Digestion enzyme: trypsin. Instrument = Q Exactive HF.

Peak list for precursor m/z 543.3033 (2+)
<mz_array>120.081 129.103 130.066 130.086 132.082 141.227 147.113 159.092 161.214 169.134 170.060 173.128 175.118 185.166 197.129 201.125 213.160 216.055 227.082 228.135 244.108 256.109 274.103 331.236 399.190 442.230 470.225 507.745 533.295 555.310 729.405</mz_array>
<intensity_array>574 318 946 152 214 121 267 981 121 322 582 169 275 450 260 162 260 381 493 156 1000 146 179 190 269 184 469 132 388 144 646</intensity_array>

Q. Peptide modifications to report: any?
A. No modification to report.

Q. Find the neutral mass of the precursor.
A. By the relation M = (m/z − 1.00728) × 2, M is 1084.592 Da.

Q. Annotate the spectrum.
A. {"y1": 147.113, "y3": 331.236, "y5": 533.295, "b2": 244.108, "y1-H2O": 129.103, "y1-NH3": 130.086, "int. SDA": 274.103, "int. PVSD": 399.190, "int. PVSDA": 470.225, "Imm-W": 159.092}

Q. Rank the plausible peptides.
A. WGLPVSDAIK 99%

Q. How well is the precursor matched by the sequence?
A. From the calculated m/z, 543.3031, an error of +0.3 ppm follows.

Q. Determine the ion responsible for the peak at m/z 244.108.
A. m/z 244.108: b2, the first 2 residues (WG), charge 1+.

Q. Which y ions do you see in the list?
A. y1, y3 and y5.